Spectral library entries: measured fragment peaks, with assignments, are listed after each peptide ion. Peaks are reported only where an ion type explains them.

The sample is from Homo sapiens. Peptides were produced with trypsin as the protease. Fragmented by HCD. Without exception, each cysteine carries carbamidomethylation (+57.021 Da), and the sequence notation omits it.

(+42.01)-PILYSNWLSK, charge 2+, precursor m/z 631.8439
112.08=10000 a1
1010.53=9185 y8
225.16=5732 a2
897.44=4939 y7
1123.61=4292 y9
253.15=4014 b2
734.38=2231 y6
366.24=1915 b3
234.14=1348 y2
235.14=891 b2-H2O
159.09=831 imm W
533.31=648 y4
147.11=632 y1
916.46=542 b7
347.23=536 y3
647.34=515 y5
529.30=507 b4
129.10=427 y1-H2O
388.16=405 SNW internal
992.51=302 y8-H2O
730.38=272 b6
712.36=269 b6-H2O
136.07=266 imm Y
551.22=227 YSNW internal
301.13=225 NW internal
501.25=216 SNWL internal
616.33=172 b5
130.09=160 y1-NH3
348.22=145 b3-H2O
277.15=136 LY internal
How sure: 99%

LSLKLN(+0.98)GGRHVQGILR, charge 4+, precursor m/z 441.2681
604.34=10000 y11^2
660.88=9614 y12^2
546.82=7982 y10^2
173.13=7935 a2
175.12=2823 y1
201.12=2565 b2
110.07=2175 imm H
724.93=1711 y13^2
483.62=1693 y13^3
458.31=1659 y4
538.31=1591 y10-NH3^2
595.82=1565 y11-NH3^2
101.07=1401 imm Q
183.11=1215 b2-H2O
550.66=906 y15^3 M+1
586.36=824 y5
550.32=798 y15^3
652.36=763 y12-NH3^2
How sure: 99%

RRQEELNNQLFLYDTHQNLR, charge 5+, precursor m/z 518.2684
120.08=10000 imm F
136.08=4600 imm Y
110.07=3770 imm H
584.79=2954 b9^2
463.74=2920 b7^2
233.16=2681 LF-CO internal
350.18=2615 b5^2
175.12=2424 y1
520.77=2075 b8^2
530.31=1796 y4
883.44=1785 y7
1046.50=1545 y8
667.36=1415 y5
768.41=1382 y6
523.75=1345 y8^2
576.28=1255 b9-NH3^2
261.16=1237 LF internal
101.07=1161 imm Q
406.72=1152 b6^2
384.71=1122 y6^2
580.30=961 y9^2
102.06=772 imm E
285.66=756 b4^2
334.19=726 y5^2
288.20=672 y2
682.33=606 b5-NH3
402.25=586 y3
442.22=560 y7^2
How sure: 99%